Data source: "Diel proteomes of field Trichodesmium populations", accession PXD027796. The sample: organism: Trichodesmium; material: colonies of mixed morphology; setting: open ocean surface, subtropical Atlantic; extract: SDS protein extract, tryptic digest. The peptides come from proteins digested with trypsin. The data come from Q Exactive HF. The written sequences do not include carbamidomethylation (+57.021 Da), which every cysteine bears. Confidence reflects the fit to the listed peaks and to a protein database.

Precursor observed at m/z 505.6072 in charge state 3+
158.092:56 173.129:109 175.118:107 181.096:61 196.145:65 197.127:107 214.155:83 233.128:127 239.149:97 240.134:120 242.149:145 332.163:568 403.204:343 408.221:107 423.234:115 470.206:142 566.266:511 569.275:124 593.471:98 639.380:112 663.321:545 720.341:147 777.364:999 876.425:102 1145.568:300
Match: IQKPATVGGPYNNR
Estimated confidence: 0.99
Mods: none
Formula: C66H107N21O20
Precursor mass error: -0.2 ppm
Bonds covered: 9 of 13
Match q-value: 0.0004
Fragment matches:
175.118 y1
403.204 y3
566.266 y4
663.321 y5
332.163 y5++
720.341 y6
777.364 y7
876.425 y8
1145.568 y11
242.149 b2
639.380 b6
158.092 y1-NH3
214.155 a2